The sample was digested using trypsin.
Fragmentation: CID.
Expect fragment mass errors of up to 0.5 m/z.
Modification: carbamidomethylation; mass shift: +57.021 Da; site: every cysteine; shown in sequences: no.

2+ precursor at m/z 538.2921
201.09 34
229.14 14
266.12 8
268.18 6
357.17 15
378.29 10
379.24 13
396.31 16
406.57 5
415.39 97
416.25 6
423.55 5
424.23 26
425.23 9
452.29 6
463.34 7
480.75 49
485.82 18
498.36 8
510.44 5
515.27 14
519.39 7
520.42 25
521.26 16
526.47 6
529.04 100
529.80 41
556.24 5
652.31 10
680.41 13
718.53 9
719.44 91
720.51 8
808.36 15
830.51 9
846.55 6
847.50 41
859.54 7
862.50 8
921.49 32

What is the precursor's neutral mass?
1074.570 Da, obtained as 2 × (m/z − 1.00728).

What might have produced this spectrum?
DIQWHQIK[+8.0142] (99%)

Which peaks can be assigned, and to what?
{"precursor-H2O^2": 529.04, "y(5)": 719.44, "y(7)^2": 480.75, "y(6)": 847.50, "a(2)": 201.09, "b(7)": 921.49, "y(6)^2": 424.23, "y(3)": 396.31, "b(3)": 357.17, "b(6)": 808.36, "a(4) or y(4)-H2O": 515.27, "b(2)": 229.14, "y(3)-NH3": 379.24, "b(5)": 680.41, "y(3)-H2O": 378.29, "a(5)": 652.31, "y(6)-NH3": 830.51, "y(5) iso1": 720.51, "y(2)": 268.18}

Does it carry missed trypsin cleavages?
None present.

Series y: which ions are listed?
y2, y3, y5, y6 and y7.

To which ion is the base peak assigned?
mz=529.04; ion=precursor-H2O^2; description=the whole peptide after loss of water

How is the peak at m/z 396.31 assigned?
The peak at m/z 396.31 is the ion y(3), which here means the last 3 residues (QIK), charge 1+.